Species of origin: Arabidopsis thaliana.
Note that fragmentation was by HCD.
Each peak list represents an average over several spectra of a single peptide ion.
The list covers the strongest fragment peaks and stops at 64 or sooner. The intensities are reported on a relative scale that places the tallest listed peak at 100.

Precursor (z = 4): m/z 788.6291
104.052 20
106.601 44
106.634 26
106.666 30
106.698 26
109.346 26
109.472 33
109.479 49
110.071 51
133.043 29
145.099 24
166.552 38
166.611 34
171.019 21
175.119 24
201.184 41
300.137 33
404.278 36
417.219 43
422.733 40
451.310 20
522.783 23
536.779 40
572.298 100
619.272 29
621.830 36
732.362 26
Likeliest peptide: (itraq8)-VAMTHPMAVTNC(cam)NIDMESLISDQNR, 0.90
PTMs: an iTRAQ 8-plex tag on the N-terminus and carbamidomethylation on C12
Monoisotopic mass: 3150.4873 Da
Organism: Arabidopsis thaliana
Assigned peaks:
104.052: M immonium
110.071: H immonium
133.043: C(cam) immonium
175.119: y1
300.137: internal PMA
404.278: b1
417.219: y3
422.733: b5++
536.779: b7++
572.298: b8++
619.272: y5
621.830: b9++
732.362: y6